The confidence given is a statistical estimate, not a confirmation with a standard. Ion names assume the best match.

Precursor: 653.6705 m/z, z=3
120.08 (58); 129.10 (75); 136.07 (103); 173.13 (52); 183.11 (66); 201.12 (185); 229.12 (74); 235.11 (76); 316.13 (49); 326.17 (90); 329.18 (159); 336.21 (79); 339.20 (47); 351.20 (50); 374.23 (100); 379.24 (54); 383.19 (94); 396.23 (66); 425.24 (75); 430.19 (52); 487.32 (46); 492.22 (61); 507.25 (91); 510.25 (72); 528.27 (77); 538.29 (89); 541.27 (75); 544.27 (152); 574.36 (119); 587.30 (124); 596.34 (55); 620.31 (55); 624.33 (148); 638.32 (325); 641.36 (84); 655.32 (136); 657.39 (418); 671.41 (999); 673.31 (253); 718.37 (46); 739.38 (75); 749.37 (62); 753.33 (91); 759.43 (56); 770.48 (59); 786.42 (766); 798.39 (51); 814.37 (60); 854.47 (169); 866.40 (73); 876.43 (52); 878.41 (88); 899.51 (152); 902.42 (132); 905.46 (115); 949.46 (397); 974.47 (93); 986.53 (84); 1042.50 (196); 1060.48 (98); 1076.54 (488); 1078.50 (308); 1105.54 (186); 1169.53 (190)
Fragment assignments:
m/z 129.10: y1-H2O
m/z 136.07: imm Y
m/z 201.12: a2
m/z 229.12: b2
m/z 326.17: int(IDP)
m/z 329.18: int(SIAG)
m/z 336.21: y7^2+
m/z 339.20: int(PLQ)
m/z 374.23: y4
m/z 383.19: b4
m/z 487.32: y5
m/z 574.36: y6
m/z 596.34: a6
m/z 624.33: b6
m/z 671.41: y7
m/z 786.42: y8
m/z 899.51: y9
m/z 902.42: b8
m/z 1060.48: b10
Peptide matches:
1) VEGPLQYDASIDPSIAGVK (99%)
Modified residues: none; Chemical formula: C87H139N21O30; Neutral mass: 1957.990 Da

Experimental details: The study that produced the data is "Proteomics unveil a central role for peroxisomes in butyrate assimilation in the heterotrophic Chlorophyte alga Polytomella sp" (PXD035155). The sample was prepared from Polytomella sp. SAG 198.80. Sample details: strain: SAG 198.80; material: cells; medium: HAP medium with acetate (1 gC/L); time: exponential growth phase. The digest was prepared with trypsin. Measurements were performed with Q Exactive HF as the instrument.